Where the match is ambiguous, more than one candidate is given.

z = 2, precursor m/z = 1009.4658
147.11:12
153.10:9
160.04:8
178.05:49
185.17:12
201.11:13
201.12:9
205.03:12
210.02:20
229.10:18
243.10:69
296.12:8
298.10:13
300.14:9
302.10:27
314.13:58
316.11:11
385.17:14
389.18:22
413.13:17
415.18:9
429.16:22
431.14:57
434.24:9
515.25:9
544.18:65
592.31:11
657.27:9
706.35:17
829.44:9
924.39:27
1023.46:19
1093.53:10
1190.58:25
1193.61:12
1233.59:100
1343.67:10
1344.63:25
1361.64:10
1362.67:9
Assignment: [Acetyl]-AEADDIQPIVCDNGTGMVK
Confidence: confident
Modified residues: acetylation on the N-terminus
Precursor error: +1.9 ppm
Share of listed intensity explained: 70%
Cleavages seen: 12 of 18
Taxon: Arabidopsis thaliana
Peak identities: y1 at 147.11; b2 at 243.10; b3-H2O at 296.12; internal EAD-H2O at 298.10; internal ADD at 302.10; b3 at 314.13; internal EAD at 316.11; internal TGMV at 389.18; internal ADDI at 415.18; b4 at 429.16; internal EADD at 431.14; y4 at 434.24; b5 at 544.18; y6 at 592.31; b6 at 657.27; y7 at 706.35; y9 at 924.39; y10 at 1023.46; y12 at 1233.59; y13-NH3 at 1344.63; y13 at 1361.64; y13 iso1 at 1362.67

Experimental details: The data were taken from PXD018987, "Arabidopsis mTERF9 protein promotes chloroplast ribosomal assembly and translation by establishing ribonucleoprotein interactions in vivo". Sample species: Arabidopsis thaliana. Instrument of acquisition: Q Exactive.